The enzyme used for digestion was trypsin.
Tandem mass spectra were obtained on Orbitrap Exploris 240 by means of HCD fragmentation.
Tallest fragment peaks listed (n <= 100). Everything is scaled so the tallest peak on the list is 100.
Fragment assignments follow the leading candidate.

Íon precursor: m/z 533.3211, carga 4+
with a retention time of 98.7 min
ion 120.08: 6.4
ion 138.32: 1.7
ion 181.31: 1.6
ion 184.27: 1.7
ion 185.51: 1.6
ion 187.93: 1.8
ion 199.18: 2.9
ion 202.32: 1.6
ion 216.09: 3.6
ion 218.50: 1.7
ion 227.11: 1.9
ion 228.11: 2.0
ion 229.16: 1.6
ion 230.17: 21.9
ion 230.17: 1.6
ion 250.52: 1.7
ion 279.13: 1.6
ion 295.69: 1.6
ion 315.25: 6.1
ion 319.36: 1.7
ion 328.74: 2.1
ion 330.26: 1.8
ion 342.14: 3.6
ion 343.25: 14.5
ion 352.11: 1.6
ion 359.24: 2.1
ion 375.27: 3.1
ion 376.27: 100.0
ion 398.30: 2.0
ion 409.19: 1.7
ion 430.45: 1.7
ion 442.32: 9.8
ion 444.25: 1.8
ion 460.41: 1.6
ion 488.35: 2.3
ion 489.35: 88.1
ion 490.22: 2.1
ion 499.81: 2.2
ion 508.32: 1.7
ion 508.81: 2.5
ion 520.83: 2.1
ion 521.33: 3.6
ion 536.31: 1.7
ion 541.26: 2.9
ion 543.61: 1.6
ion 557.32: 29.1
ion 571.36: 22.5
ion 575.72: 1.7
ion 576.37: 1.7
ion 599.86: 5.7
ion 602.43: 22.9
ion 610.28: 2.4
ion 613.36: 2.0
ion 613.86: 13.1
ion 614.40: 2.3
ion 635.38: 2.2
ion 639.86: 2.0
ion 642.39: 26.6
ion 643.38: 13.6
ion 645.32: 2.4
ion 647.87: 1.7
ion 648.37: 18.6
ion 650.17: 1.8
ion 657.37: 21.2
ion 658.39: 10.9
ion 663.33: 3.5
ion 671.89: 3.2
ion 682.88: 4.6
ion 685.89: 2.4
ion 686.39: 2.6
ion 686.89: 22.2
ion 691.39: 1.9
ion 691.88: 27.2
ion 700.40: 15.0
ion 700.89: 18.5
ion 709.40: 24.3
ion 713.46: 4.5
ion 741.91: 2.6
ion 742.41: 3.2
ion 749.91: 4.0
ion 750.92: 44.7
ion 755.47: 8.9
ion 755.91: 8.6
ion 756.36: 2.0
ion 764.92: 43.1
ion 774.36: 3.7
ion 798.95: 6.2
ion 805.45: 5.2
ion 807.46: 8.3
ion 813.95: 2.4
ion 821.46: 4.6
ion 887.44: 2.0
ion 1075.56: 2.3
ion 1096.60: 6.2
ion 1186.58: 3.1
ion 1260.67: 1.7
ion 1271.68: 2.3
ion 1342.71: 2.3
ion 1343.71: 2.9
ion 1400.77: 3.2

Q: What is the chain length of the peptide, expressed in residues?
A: 15 amino acid residues.

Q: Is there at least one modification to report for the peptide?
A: Yes. Modification list: a TMT 6/10/11-plex tag on the N-terminus and a TMT 6/10/11-plex tag on K15.

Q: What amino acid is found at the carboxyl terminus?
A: Lysine, i.e. K.

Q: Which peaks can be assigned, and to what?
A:
| m/z | ion |
|---|---|
| 376.27 | y1 |
| 489.35 | y2 |
| 764.92 | b12^2 |
| 557.32 | b8^2 |
| 691.88 | b11-H2O^2 |
| 642.39 | b4 |
| 602.43 | y3 |
| 571.36 | b3 |
| 230.17 | cleaved tag |
| 657.37 | b10^2 |
| 648.37 | b10-H2O^2 |
| 700.89 | b11^2 |
| 343.25 | b1 |
| 613.86 | b9^2 |
| 442.32 | b2 |
| 755.47 | b5 |
| 755.91 | b12-H2O^2 |
| 1096.60 | b8-NH3 |
| 315.25 | a1 |
| 821.46 | b13^2 |
| 713.46 | y4-NH3 |
| 216.09 | internal SQ |
| 1400.77 | b11 |
| 614.40 | a4 |
| 499.81 | b7^2 |
| 359.24 | y1-NH3 |

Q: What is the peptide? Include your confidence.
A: (+229.16)-LVEAISRDLSSQLLK(+229.16), probability 99%

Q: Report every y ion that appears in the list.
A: y1, y2 and y3.

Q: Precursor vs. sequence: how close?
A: Against the calculated m/z of 533.3279, the error is -12.8 ppm.